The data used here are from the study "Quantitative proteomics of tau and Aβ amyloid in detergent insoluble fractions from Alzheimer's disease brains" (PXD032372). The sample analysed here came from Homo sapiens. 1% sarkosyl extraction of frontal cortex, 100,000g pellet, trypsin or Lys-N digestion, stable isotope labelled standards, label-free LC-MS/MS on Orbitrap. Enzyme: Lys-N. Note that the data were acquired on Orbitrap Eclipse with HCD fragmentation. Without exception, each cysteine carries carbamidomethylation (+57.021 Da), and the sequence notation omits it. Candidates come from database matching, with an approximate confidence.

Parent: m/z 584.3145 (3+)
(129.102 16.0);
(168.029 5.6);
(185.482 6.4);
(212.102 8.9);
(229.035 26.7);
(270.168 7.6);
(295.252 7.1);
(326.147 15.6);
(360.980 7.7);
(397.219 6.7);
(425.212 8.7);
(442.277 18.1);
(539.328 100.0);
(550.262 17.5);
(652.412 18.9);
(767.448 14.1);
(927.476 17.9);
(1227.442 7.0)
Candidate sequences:
- PNNVKTAVCDIPPRGL (prob. 99%)
Modifications: only the fixed ones; Molecular formula: C75H127N23O23S; Share of listed intensity explained: 71%; Backbone bonds with an ion: 7 of 15; Precursor neutral mass: 1749.922 Da; Order taken from the database: P1-N2, K5-V8, C9-D10, P13-L16
Peak labels: 212.102 is b2; 270.168 is y5^2+; 326.147 is b3; 397.219 is a4; 425.212 is b4; 442.277 is y4; 539.328 is y5; 550.262 is b10^2+; 652.412 is y6; 927.476 is y8